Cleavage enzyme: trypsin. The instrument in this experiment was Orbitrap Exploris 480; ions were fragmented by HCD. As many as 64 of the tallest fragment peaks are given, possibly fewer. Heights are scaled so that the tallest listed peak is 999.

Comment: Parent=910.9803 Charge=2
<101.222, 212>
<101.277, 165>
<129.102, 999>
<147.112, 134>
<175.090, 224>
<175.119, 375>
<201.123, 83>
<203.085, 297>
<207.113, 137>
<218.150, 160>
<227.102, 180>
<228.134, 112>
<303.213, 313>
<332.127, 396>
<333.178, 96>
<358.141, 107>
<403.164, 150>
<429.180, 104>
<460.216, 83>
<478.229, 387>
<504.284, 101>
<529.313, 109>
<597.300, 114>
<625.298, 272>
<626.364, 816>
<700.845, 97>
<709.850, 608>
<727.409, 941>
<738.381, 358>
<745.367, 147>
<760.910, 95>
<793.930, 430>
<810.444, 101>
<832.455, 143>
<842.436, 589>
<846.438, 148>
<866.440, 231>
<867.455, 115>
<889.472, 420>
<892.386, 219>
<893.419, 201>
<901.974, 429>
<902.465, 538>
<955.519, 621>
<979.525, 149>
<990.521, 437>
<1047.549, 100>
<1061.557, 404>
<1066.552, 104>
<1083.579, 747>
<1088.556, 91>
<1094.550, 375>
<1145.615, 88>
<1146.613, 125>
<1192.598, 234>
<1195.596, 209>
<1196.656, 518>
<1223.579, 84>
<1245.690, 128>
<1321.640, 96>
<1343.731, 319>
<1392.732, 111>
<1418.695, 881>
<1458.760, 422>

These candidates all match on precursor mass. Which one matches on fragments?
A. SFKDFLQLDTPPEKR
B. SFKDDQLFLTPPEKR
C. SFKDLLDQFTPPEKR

A: SFKDFLQLDTPPEKR. The matched b and y ions number 19 for A, 12 for B and 12 for C.

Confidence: near certain, 99%
Explained peaks: [(175.119, "y1 +R"), (303.213, "y2 +K"), (529.313, "y4 +PE"), (626.364, "y5 +P"), (727.409, "y6 +T"), (842.436, "y7 +D"), (955.519, "y8 +L"), (1083.579, "y9 +Q"), (1196.656, "y10 +L"), (1343.731, "y11 +F"), (1458.760, "y12 +D"), (793.930, "y13^2 +K"), (478.229, "b4"), (625.298, "b5 +F"), (738.381, "b6 +L"), (866.440, "b7 +Q"), (979.525, "b8 +L"), (1094.550, "b9 +D"), (1195.596, "b10 +T"), (1066.552, "y9-NH3"), (460.216, "b4-H2O"), (207.113, "a2"), (597.300, "a5"), (901.974, "precursor-H2O^2"), (902.465, "precursor-NH3^2"), (227.102, "int(PE)"), (504.284, "int(KDFL)")]
Likely co-fragmented peptide: AMEAPEMATGGASTVELR/2 at m/z 910.93, with b2 203.085, b3 332.127, b4 403.164, y8 832.455, y9 889.472, y10 990.521, y11 1061.557, y12 1192.598, y13 1321.640, y14 1418.695